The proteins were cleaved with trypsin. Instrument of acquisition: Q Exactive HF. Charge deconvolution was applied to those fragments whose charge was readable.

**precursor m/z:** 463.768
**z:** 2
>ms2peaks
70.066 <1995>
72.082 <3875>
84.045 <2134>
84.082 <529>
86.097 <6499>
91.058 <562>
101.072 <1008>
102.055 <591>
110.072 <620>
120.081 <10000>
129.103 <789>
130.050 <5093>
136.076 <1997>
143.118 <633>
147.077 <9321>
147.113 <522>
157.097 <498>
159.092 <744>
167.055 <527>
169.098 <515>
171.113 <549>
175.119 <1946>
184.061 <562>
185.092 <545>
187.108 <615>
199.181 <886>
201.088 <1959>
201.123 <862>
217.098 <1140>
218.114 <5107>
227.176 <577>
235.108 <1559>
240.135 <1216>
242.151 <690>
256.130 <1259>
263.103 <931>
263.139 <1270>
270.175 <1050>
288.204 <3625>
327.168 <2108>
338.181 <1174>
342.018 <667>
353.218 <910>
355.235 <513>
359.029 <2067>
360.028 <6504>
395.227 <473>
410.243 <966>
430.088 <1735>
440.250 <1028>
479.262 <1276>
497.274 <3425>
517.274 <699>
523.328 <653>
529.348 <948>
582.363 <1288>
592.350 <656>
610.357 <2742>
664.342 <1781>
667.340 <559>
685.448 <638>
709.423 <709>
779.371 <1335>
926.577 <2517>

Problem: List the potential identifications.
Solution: SPAALGIVAQ 0.99

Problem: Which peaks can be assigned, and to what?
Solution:
147.077  y_1
86.097  imm(L/I)
218.114  y_2
130.050  y_1-NH3
72.082  imm(V)
497.274  b_6
610.357  b_7
84.045  imm(Q-NH3)
327.168  b_4
70.066  imm(P)
201.088  y_2-NH3
582.363  a_7
479.262  b_6-H2O
256.130  b_3
240.135  PAA internal
440.250  b_5
101.072  imm(Q)
410.243  PAALG internal
353.218  PAAL internal
709.423  b_8
242.151  ALG internal
592.350  b_7-H2O
523.328  PAALGI internal
143.118  LG-CO internal
171.113  LG internal
185.092  b_2
169.098  PA internal
355.235  ALGI internal
157.097  a_2

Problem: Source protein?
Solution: ATP citrate synthase (acl2, A0A8S8ZNP2), residues 265 to 274.

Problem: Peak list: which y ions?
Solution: y1 and y2.

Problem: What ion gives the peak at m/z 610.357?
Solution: The peak at m/z 610.357 is the ion b_7, which here means the first 7 residues (SPAALGI), charge 1+.